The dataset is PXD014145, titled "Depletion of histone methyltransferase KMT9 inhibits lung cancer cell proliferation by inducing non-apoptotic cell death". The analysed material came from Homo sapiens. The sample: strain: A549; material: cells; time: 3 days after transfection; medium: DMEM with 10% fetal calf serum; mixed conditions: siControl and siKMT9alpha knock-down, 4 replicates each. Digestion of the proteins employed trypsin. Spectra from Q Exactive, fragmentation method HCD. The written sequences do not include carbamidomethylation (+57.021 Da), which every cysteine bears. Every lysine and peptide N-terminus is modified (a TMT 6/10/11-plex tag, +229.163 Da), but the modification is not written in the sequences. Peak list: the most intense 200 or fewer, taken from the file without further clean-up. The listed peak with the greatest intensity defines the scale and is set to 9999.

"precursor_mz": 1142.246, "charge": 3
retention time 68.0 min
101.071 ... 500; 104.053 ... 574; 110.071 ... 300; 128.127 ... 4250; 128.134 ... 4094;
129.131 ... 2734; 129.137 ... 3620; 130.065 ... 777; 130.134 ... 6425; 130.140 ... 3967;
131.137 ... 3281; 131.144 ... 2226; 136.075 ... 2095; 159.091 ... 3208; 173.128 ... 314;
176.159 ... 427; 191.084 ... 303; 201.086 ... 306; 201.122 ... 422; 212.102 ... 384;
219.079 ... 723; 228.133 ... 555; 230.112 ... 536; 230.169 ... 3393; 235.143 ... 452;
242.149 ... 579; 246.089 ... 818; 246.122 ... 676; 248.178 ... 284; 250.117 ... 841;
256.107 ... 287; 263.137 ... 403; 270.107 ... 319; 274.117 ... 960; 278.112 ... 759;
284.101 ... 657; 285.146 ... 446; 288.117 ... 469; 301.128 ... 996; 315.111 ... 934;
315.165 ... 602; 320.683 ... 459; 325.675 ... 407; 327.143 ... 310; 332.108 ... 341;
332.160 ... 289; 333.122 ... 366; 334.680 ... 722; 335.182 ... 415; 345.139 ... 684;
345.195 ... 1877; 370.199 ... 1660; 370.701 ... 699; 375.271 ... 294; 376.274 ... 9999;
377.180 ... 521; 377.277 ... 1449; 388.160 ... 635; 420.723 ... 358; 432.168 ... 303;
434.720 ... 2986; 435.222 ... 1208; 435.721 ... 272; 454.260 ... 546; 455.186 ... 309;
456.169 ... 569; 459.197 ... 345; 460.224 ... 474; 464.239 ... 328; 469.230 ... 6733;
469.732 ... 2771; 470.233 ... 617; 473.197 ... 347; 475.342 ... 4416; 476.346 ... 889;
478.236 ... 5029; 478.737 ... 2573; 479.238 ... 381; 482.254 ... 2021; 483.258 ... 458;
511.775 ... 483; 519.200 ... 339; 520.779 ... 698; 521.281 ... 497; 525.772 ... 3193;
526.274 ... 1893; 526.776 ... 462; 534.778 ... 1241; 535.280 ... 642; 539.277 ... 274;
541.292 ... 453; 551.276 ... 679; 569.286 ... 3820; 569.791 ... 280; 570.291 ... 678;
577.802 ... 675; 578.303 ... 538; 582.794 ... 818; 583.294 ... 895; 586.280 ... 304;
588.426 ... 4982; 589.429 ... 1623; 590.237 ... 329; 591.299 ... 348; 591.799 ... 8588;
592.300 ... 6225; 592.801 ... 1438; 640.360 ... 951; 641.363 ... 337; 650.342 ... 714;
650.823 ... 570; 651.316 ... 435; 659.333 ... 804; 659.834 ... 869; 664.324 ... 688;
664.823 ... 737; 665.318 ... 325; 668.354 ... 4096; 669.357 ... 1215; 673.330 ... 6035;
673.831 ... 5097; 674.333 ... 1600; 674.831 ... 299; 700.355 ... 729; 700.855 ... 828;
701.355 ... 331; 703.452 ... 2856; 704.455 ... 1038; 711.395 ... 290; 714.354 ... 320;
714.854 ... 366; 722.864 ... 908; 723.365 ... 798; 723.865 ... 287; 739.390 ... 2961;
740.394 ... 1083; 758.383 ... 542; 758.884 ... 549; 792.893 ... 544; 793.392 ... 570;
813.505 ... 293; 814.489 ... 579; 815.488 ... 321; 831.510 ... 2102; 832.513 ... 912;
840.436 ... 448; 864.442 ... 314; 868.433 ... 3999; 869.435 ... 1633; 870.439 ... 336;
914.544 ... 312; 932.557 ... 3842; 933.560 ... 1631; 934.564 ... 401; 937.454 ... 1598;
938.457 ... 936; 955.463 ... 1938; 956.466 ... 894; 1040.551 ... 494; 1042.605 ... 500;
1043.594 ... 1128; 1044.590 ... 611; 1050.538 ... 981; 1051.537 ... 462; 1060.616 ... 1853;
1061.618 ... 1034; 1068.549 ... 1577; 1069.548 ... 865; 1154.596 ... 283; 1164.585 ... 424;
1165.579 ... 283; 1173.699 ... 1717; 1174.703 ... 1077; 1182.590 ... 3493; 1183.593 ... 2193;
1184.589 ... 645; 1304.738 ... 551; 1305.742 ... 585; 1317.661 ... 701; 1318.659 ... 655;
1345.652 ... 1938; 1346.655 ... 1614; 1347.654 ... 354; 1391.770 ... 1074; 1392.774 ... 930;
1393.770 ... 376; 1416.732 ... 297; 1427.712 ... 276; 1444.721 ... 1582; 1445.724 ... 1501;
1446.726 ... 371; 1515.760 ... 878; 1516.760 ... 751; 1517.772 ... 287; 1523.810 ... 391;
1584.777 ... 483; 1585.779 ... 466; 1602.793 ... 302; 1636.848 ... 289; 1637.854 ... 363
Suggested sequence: DHSVAESLNYVASWNMSMLQTQDLVK
Assignment confidence: very strong
Share of listed intensity explained: 94%; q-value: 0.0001; Source protein: Delta(3,5)-Delta(2,4)-dienoyl-CoA isomerase, mitochondrial (ECH1, Q13011); Organism: Homo sapiens; Measured neutral mass: 3423.716 Da; Order not shown by the fragments: N15-M16
Assignments: 376.274 y_1, 591.799 b_9(2+), 469.230 b_7-H2O(2+), 130.134 reporter ion, 592.300 b_9(2+) M+1, 673.330 b_10(2+), 673.831 b_10(2+) M+1, 478.236 b_7(2+), 588.426 y_3, 475.342 y_2, 128.127 reporter ion, 668.354 b_4, 128.134 reporter ion, 868.433 b_6, 130.140 reporter ion, 932.557 y_6, 569.286 b_3, 129.137 reporter ion, 1182.590 b_9, 230.169 intact tag, 131.137 reporter ion, 159.091 W immonium, 525.772 b_8-H2O(2+), 434.720 b_6(2+), 739.390 b_5, 703.452 y_4, 469.732 b_7-H2O(2+) M+1, 129.131 reporter ion, 478.737 b_7(2+) M+1, 131.144 reporter ion, 1183.593 b_9 M+1, 831.510 y_5, 136.075 Y immonium, 482.254 b_2, 955.463 b_7, 1345.652 b_10, 526.274 b_8-H2O(2+) M+1, 345.195 b_1, 1060.616 y_7, 1173.699 y_8, 370.199 b_5(2+), 869.435 b_6 M+1, 933.560 y_6 M+1, 589.429 y_3 M+1, 1346.655 b_10 M+1, 674.333 b_10(2+) M+2, 937.454 b_7-H2O, 1444.721 b_11, 1068.549 b_8, 1445.724 b_11 M+1, 377.277 y_1 M+1, 592.801 b_9(2+) M+2, 534.778 b_8(2+), 669.357 b_4 M+1, 435.222 b_6(2+) M+1, 1043.594 y_7-NH3, 740.394 b_5 M+1, 1174.703 y_8 M+1, 1391.770 y_10, 704.455 y_4 M+1, 1061.618 y_7 M+1, 301.128 int. WN, 1050.538 b_8-H2O, 274.117 int. SW, 640.360 a_4, 938.457 b_7-H2O M+1, 315.111 int. NMS-H2O, 1392.774 y_10 M+1, 832.513 y_5 M+1, 722.864 b_11(2+), 583.294 b_9-H2O(2+) M+1, 956.466 b_7 M+1, 476.346 y_2 M+1, 1515.760 b_12, 1069.548 b_8 M+1, 250.117 int. NY-CO, 582.794 b_9-H2O(2+), 246.089 int. NM, 723.365 b_11(2+) M+1, 278.112 int. NY, 1516.760 b_12 M+1, 664.823 b_10-NH3(2+), 219.079 int. MS, 334.680 b_4(2+), 650.342 b_4-H2O, 1317.661 a_10, 370.701 b_5(2+) M+1, 664.324 b_10-H2O(2+), 345.139 int. TQD, 551.276 b_3-H2O, 570.291 b_3 M+1, 246.122 int. SW-CO, 1318.659 a_10 M+1, 1184.589 b_9 M+2, 535.280 b_8(2+) M+1, 388.160 int. SWN, 470.233 b_7-H2O(2+) M+2, 1044.590 y_7-NH3 M+1, 315.165 int. SLN, 1305.742 y_9 M+1, 242.149 int. LQ, 814.489 y_5-NH3, 104.053 M immonium, 793.392 b_13-H2O(2+) M+1, 228.133 int. LN, 1304.738 y_9, 758.884 b_12(2+) M+1, 454.260 a_2, 792.893 b_13-H2O(2+), 758.383 b_12(2+), 230.112 int. QT, 377.180 int. NYV, 101.071 Q immonium, 1042.605 y_7-H2O, 1040.551 a_8, 1584.777 b_13-H2O, 460.224 int. SMLQ, 288.117 int. AES, 1585.779 b_13-H2O M+1, 526.776 b_8-H2O(2+) M+2, 1051.537 b_8-H2O M+1, 483.258 b_2 M+1, 541.292 a_3, 235.143 int. YV-CO, 840.436 a_6, 285.146 b_3(2+), 1164.585 b_9-H2O, 201.122 int. SL, 335.182 b_4(2+) M+1, 325.675 b_4-H2O(2+), 263.137 int. YV, 934.564 y_6 M+2, 212.102 int. QT-H2O, 479.238 b_7(2+) M+2, 1393.770 y_10 M+2, 1446.726 b_11 M+2, 333.122 int. NMS, 714.854 b_11-NH3(2+) M+1, 1637.854 y_12 M+1, 1347.654 b_10 M+2, 473.197 int. QTQD, 459.197 int. ASWN, 519.200 int. SWNM, 641.363 a_4 M+1, 870.439 b_6 M+2, 464.239 b_2-H2O, 665.318 b_10-NH3(2+) M+1, 815.488 y_5-NH3 M+1, 714.354 b_11-NH3(2+), 270.107 int. AES-H2O, 173.128 int. SL-CO, 914.544 y_6-H2O, 201.086 int. AE, 191.084 int. MS-CO, 432.168 int. WNM, 1602.793 b_13, 110.071 H immonium, 674.831 b_10(2+) M+3, 1416.732 a_11, 813.505 y_5-H2O, 711.395 a_5, 1636.848 y_12, 332.160 int. SML, 1517.772 b_12 M+2, 256.107 int. SW-H2O, 723.865 b_11(2+) M+2, 1154.596 a_9, 1165.579 b_9-H2O M+1, 435.721 b_6(2+) M+2